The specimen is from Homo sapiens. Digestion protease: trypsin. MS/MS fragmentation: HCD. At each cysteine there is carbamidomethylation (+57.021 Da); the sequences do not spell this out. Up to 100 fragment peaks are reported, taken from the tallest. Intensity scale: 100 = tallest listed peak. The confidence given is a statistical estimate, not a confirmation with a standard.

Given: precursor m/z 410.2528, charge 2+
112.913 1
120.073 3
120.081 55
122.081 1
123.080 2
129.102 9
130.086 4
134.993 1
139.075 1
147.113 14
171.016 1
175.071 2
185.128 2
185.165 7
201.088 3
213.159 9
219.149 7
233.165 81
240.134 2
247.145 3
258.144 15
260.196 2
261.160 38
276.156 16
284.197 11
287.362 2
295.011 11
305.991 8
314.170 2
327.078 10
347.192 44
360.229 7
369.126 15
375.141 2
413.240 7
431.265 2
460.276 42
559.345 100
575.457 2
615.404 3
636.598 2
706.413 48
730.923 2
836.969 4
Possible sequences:
1. LFVIAQ[Deamidated]K	almost certain
PTMs: deamidation on Q6
Elemental formula: C40H66N8O10
Calculated monoisotopic mass: 818.4902 Da
Mass error: +1.0 ppm
Explained intensity: 87%
Protein: Probable U3 small nucleolar RNA-associated protein 11 (UTP11, Q9Y3A2)
Order not shown by the fragments: none
Marked peaks: F immonium 120.08; y1-H2O 129.10; y1-NH3 130.09; y1 147.11; internal IA 185.13; internal VI-CO 185.17; internal AQ[Deamidated] 201.09; internal VI 213.16; internal FV-CO 219.15; a2 233.17; internal FV 247.15; y2-H2O 258.14; b2 261.16; y2 276.16; internal VIA 284.20; internal IAQ[Deamidated] 314.17; y3 347.19; b3 360.23; internal VIAQ[Deamidated] 413.24; internal FVIA 431.27; y4 460.28; y5 559.35; y6 706.41